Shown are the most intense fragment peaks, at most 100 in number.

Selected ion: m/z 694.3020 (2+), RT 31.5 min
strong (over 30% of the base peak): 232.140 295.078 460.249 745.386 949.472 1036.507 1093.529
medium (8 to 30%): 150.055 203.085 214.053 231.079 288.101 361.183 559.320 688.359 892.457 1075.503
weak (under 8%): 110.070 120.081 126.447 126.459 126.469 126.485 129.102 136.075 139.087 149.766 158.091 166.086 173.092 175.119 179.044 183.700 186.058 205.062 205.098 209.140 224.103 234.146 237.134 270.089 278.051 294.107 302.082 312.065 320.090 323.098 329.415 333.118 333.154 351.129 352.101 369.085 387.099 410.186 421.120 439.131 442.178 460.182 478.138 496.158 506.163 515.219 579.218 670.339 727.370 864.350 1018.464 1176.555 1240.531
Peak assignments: y11 at 1093.53, y7 at 745.39, y9 at 949.47, y10 at 1036.51, y2 at 232.14, b2 at 295.08, y4 at 460.25, y5 at 559.32, y3 at 361.18, y8 at 892.46, b2-CH4SO at 231.08, y6 at 688.36, b3-CH4SO at 288.10, y11-H2O at 1075.50, y1 at 175.12, b4 at 439.13, Imm-F at 120.08, b4-H2O at 421.12, b3 at 352.10, b5 at 496.16, b9-CH4SO at 864.35, y7-H2O at 727.37, b5-H2O at 478.14, int(M[Oxidation]G) at 205.06, int(GF) at 205.10, y1-NH3 at 158.09
Proposed sequence: M[Oxidation]M[Oxidation]GSGFGEVVEGR (confidence 99%)
Mods: oxidation on M1 and oxidation on M2
Chemical formula: C56H90N16O21S2
Theoretical neutral mass: 1386.5908 Da
Mass error: -1.0 ppm
Bond coverage: 11 of 12
Protein's organism: Sordaria macrospora
Neutral mass: 1386.589 Da
Stretches of unproven order: none

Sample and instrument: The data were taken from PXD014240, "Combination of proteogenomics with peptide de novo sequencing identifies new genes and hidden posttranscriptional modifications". Organism of origin: Sordaria macrospora. Experimental condition: strain: R19027 (wild type); genotype: wild type; genome: PRJNA391581; material: mycelium; time: 7 days; medium: BMM liquid medium; method: trypsin digestion, pH 8. The enzyme used for digestion was trypsin.